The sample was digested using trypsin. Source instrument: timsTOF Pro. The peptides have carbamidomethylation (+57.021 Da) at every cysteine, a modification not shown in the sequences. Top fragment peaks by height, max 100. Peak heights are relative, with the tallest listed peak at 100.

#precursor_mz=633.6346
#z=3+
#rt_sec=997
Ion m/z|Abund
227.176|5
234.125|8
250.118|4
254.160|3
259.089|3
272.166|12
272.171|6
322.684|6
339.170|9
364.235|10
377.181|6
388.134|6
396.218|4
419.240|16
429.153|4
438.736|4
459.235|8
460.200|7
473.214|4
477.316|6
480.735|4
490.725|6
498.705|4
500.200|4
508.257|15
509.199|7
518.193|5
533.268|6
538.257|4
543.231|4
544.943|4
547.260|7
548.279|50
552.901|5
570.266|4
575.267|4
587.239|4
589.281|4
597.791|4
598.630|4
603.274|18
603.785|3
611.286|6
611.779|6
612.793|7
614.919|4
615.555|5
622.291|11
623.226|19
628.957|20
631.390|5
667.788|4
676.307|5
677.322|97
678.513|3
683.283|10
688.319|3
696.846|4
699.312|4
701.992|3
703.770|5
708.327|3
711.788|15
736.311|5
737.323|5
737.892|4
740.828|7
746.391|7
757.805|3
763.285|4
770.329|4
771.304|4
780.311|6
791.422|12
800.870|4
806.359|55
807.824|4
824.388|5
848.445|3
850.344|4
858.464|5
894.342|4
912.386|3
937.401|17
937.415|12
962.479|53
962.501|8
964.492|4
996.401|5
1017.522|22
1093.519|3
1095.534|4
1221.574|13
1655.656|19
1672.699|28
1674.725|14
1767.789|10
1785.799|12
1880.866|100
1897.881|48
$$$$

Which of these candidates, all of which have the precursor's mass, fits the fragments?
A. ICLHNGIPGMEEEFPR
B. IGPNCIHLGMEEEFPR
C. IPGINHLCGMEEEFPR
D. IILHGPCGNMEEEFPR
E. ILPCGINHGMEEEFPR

D.

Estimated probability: 99%
Annotated peaks: {"272.171": "y2+ +PR", "419.240": "y3+ +F", "548.279": "y4+ +E", "677.322": "y5+ +E", "339.170": "y5++", "806.359": "y6+ +E", "937.415": "y7+ +M", "683.283": "y11++", "711.788": "y12++ +G", "780.311": "y13++ +H", "1672.699": "y14+ +L", "1785.799": "y15+ +I", "227.176": "b2+ +II", "477.316": "b4+ +LH", "631.390": "b6+ +GP", "791.422": "b7+ +C", "396.218": "b7++", "848.445": "b8+ +G", "962.479": "b9+ +N", "1093.519": "b10+ +M", "547.260": "b10++", "611.779": "b11++ +E", "676.307": "b12++ +E", "740.828": "b13++ +E", "254.160": "y2-H2O+", "460.200": "y7-H2O++", "771.304": "y13-H2O++", "1655.656": "y14-NH3+", "1767.789": "y15-H2O+", "538.257": "b10-H2O++", "603.274": "b11-NH3++", "667.788": "b12-NH3++", "259.089": "internal-EE", "364.235": "internal-ILH", "388.134": "internal-EEE", "429.153": "internal-PCGN"}